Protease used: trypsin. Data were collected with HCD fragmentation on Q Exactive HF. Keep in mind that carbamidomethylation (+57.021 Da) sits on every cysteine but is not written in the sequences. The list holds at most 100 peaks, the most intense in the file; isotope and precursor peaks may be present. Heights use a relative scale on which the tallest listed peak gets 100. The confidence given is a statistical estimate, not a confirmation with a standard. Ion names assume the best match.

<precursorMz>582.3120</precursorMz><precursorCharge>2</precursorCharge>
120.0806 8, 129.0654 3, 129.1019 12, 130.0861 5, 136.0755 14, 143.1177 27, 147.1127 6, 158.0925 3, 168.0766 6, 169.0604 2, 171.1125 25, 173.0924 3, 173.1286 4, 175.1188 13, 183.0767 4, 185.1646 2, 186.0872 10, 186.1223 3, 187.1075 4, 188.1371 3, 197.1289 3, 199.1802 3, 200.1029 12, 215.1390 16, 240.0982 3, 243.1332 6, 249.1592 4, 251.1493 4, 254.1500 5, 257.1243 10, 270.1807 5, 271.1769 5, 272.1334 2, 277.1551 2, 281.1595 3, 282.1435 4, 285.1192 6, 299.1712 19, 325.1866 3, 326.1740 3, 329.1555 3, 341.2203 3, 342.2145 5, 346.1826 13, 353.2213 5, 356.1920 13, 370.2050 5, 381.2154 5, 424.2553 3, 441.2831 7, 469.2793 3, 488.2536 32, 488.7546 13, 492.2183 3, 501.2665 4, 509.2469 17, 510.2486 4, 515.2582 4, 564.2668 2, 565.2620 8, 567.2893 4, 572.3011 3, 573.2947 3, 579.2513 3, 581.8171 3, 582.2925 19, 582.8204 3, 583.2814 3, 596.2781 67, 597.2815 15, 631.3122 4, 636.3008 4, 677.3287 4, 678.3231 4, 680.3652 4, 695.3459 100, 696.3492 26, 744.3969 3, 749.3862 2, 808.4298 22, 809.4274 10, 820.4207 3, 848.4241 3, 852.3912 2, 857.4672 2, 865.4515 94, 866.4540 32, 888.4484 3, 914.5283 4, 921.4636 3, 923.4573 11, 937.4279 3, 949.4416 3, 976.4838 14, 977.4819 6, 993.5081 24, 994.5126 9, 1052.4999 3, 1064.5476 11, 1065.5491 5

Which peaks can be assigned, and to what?
immonium Y (136.08) | a2 (143.12) | y1-NH3 (158.09) | b2 (171.11) | y1 (175.12) | int(QG) (186.09) | int(VS) (187.11) | int(AQ) (200.10) | int(AQG) (257.12) | int(GIV) (270.18) | a3 (271.18) | y2-NH3 (272.13) | b3-H2O (281.16) | b3-NH3 (282.14) | b3 (299.17) | y3-NH3 (329.16) | y3 (346.18) | b4 (356.19) | int(AQGI) (370.21) | a5 (441.28) | b5 (469.28) | y9-H2O 2+ (488.25) | y9-H2O 2+ M+1 (488.75) | y4-NH3 (492.22) | y4 (509.25) | y4 M+1 (510.25) | y5-NH3 (579.25) | y5 (596.28) | y5 M+1 (597.28) | y6-H2O (677.33) | y6-NH3 (678.32) | y6 (695.35) | y6 M+1 (696.35) | y7 (808.43) | y7 M+1 (809.43) | y8-NH3 (848.42) | y8 (865.45) | y8 M+1 (866.45) | y9-NH3 (976.48) | y9-NH3 M+1 (977.48) | y9 (993.51) | y9 M+1 (994.51) | y10 (1064.55) | y10 M+1 (1065.55)

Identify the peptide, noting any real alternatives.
{"VAQGIVSYGNR": "very strong, 99%"}

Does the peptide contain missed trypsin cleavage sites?
Zero missed sites.

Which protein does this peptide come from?
Cathepsin G (LOC100154047, A0A4X1SSZ1), residues 324 to 334; number of other genes with the same peptide: 14.

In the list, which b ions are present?
b2, b3, b4 and b5.